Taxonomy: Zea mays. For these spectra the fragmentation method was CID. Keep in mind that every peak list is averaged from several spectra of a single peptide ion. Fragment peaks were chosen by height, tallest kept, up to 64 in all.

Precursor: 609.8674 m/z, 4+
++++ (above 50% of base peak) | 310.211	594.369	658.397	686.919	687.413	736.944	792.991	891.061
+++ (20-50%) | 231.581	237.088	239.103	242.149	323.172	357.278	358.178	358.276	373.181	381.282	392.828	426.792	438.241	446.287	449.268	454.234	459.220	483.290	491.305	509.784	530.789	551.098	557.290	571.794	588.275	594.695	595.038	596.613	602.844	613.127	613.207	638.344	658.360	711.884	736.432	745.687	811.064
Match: ALGVDTVPVLVGPVSYLLLSKPAK, probable, 90%
PTMs: none | Chemical formula: C115H194N26O31
Interpreted peaks: 242.149 [b_3] | 310.211 [PVL internal] | 426.792 [y_8-NH3 2+] | 438.241 [b_5-H2O] | 491.305 [y_14 3+] | 557.290 [b_6] | 594.369 [y_17 3+] | 594.695 [y_17 3+ isotope] | 595.038 [y_17 3+ 2nd isotope] | 638.344 [b_7-H2O] | 658.397 [y_12 2+] | 686.919 [y_13 2+] | 687.413 [y_13 2+ isotope] | 736.432 [y_14 2+] | 792.991 [y_15 2+] | 891.061 [y_17 2+]